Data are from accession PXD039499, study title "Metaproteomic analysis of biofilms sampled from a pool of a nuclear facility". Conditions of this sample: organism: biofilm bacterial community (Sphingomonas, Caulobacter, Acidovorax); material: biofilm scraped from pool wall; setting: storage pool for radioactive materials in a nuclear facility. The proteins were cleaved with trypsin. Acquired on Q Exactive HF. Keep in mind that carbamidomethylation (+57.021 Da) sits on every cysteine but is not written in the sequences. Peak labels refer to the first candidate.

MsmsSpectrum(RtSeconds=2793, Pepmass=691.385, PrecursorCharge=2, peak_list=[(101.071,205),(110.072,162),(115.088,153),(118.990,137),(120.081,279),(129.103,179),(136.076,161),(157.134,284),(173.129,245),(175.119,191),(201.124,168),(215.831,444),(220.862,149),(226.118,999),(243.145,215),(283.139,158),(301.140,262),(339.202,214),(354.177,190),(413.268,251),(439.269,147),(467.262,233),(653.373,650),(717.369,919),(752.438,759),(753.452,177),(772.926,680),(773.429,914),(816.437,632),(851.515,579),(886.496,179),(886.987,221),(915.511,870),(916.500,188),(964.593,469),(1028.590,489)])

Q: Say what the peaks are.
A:
175.119 y1
717.369 y6
816.437 y7
915.511 y8
1028.590 y9
226.118 b3
354.177 b4
467.262 b5
653.373 y6-CH4SO
752.438 y7-CH4SO
851.515 y8-CH4SO
964.593 y9-CH4SO
101.071 a2
439.269 a5
283.139 internal-GPQ
339.202 internal-PQL

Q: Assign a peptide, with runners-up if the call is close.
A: AGPQLVVPM(+15.99)LNAR
Confidence in the match: 0.99

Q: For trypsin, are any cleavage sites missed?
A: Count: 0.

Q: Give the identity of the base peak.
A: The ion observed at m/z 226.118 is b3. It represents the first 3 residues (AGP), charge 1+.

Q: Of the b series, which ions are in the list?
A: b3, b4 and b5.

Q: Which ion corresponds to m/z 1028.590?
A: m/z 1028.590: y9, the last 9 residues (LVVPMLNAR), charge 1+.